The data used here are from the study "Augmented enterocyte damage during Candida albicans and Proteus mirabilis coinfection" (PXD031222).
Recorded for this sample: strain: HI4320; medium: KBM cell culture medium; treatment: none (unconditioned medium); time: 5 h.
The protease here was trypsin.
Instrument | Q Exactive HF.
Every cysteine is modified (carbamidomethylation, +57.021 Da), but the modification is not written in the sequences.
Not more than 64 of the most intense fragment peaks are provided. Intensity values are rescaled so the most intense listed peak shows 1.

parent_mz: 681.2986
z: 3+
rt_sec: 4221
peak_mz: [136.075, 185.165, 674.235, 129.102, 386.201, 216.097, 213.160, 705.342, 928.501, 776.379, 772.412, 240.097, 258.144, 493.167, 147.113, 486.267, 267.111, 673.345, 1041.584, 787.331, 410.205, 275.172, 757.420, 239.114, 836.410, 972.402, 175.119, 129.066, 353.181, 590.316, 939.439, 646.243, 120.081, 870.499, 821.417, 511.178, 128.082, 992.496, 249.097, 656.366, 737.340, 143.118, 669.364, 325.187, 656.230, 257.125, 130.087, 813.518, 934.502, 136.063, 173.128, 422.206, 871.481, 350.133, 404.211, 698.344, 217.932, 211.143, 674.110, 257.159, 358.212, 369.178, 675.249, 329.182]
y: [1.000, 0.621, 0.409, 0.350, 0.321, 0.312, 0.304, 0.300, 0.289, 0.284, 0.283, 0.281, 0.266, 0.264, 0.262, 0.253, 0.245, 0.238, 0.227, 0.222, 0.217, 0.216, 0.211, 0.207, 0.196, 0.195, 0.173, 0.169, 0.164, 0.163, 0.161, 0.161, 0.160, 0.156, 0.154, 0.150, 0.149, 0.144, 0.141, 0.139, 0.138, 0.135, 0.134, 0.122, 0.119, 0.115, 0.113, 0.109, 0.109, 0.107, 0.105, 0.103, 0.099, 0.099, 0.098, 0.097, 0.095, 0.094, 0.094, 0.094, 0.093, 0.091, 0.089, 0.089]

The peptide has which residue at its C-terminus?
Residue: lysine (K).

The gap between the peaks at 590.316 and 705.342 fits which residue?
A residue mass of 115.027, that of aspartate (D), matches the observed gap of 115.026.

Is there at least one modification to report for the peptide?
Modifications to report: none.

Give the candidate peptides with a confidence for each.
EHEDYLQGMYADSVEQK
Probability correct: 0.99

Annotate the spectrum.
m/z 147.113: y1
m/z 275.172: y2
m/z 404.211: y3
m/z 590.316: y5
m/z 705.342: y6
m/z 353.181: y6²⁺
m/z 776.379: y7
m/z 939.439: y8
m/z 267.111: b2
m/z 511.178: b4
m/z 674.235: b5
m/z 787.331: b6
m/z 972.402: b8
m/z 129.102: y1-H2O
m/z 130.087: y1-NH3
m/z 257.159: y2-H2O
m/z 258.144: y2-NH3
m/z 386.201: y3-H2O
m/z 249.097: b2-H2O
m/z 493.167: b4-H2O
m/z 656.230: b5-H2O
m/z 239.114: a2
m/z 646.243: a5
m/z 350.133: internal YAD
m/z 136.075: Y immonium